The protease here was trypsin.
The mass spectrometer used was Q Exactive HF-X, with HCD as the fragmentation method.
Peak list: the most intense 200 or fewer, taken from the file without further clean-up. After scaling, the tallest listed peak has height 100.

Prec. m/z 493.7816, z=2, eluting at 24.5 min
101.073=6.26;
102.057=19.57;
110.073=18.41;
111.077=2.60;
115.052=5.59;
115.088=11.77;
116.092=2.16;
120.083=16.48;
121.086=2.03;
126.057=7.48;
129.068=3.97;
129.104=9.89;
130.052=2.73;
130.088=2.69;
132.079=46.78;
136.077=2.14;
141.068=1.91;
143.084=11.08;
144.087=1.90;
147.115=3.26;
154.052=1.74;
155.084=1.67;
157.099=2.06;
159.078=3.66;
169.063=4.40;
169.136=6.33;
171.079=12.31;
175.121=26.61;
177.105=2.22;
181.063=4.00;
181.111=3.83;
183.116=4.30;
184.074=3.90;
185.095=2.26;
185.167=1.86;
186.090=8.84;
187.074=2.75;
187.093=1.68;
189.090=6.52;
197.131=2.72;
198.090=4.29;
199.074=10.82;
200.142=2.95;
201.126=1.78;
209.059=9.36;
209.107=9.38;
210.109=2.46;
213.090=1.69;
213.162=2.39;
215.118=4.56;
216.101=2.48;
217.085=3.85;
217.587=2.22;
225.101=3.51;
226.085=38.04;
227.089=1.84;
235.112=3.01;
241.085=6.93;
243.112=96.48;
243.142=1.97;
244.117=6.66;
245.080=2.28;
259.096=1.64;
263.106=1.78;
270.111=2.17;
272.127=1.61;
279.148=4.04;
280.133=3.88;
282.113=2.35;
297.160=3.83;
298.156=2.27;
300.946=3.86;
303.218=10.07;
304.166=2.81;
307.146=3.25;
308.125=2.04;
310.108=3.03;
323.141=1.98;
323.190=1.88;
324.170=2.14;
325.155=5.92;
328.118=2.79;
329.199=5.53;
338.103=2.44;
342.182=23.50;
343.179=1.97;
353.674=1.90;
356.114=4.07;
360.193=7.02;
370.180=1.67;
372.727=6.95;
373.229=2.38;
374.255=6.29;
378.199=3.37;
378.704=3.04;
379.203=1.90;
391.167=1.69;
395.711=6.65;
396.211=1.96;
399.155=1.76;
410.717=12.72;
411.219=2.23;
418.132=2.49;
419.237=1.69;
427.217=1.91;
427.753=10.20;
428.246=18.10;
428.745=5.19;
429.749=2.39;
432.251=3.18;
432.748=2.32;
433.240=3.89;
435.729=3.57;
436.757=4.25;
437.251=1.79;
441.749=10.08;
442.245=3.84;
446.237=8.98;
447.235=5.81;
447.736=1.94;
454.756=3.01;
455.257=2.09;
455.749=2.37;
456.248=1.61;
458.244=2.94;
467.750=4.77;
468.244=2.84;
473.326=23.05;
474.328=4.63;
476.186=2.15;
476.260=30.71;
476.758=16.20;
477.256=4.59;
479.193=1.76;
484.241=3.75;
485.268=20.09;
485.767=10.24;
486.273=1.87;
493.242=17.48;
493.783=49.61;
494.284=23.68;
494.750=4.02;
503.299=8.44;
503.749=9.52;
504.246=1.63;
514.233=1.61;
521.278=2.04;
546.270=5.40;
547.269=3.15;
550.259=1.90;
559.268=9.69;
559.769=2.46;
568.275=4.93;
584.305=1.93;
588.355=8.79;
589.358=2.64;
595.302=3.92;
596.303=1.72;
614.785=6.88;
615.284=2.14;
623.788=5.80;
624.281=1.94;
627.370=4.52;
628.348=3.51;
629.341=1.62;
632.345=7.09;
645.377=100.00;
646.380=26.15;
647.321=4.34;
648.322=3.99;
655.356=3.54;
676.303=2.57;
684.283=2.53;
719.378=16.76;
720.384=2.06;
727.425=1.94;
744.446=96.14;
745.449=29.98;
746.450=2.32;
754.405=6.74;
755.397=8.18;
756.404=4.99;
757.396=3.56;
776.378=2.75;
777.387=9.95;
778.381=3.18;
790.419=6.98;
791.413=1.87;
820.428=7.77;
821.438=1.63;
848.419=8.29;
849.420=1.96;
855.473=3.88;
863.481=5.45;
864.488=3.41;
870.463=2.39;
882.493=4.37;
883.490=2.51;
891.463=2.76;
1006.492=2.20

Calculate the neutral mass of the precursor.
The expression (m/z − 1.00728) × 2 evaluates to 985.549 Da.

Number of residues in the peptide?
Residue count: 9.

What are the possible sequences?
NQVGDVAKR
Posterior probability: 99%
Close rivals: none

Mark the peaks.
101.073: imm. Q, 129.104: int(VG-CO), 157.099: int(VG), 175.121: y1, 200.142: int(AK), 215.118: a2, 225.101: b2-H2O, 226.085: b2-NH3, 227.089: b2-NH3 iso1, 243.112: b2, 244.117: b2 iso1, 272.127: int(VGD), 303.218: y2, 323.190: y6(2+), 324.170: b3-H2O, 325.155: b3-NH3, 342.182: b3, 372.727: y7(2+), 373.229: y7(2+) iso1, 374.255: y3, 427.753: y8-H2O(2+), 428.246: y8-NH3(2+), 428.745: y8-NH3(2+) iso1, 436.757: y8(2+), 473.326: y4, 474.328: y4 iso1, 485.268: parent-NH3(2+), 485.767: parent-NH3(2+) iso1, 493.783: parent(2+), 494.284: parent(2+) iso1, 514.233: b5, 588.355: y5, 589.358: y5 iso1, 627.370: y6-H2O, 628.348: y6-NH3, 645.377: y6, 646.380: y6 iso1, 727.425: y7-NH3, 744.446: y7, 745.449: y7 iso1, 746.450: y7 iso2, 855.473: y8-NH3